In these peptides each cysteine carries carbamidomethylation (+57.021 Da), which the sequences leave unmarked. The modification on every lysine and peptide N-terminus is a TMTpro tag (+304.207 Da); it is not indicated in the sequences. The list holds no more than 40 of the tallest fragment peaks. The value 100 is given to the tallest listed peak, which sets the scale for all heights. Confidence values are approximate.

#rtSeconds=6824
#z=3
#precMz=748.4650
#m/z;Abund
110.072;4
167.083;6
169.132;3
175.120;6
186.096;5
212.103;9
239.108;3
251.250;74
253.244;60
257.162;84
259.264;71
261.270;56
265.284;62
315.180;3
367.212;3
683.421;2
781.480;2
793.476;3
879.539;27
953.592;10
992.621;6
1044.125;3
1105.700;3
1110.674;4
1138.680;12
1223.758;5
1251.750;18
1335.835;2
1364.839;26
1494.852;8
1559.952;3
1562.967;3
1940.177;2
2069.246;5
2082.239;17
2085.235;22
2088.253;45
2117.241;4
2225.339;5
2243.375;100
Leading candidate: TKDGQILPVPNVVVR 0.90
Mass error: +3.3 ppm; Intensity explained: 39%; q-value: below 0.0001; Protein's organism: Cricetulus griseus; Precursor neutral mass: 2242.373 Da; Residues the ladder does not order: T1-D3, G4-Q5, P8-V9, P10-V14
Assignments:
175.12	y1
257.16	y2-NH3
683.42	y6
879.54	y8
953.59	b3
992.62	y9
1105.70	y10
1110.67	a5
1138.68	b5
1223.76	a6
1251.75	b6
1364.84	b7
2069.25	b14
2243.38	p

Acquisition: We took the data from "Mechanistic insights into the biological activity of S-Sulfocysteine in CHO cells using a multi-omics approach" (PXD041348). The sample originates from Cricetulus griseus. Proteins were subjected to digestion with trypsin. For these measurements the instrument was timsTOF Pro.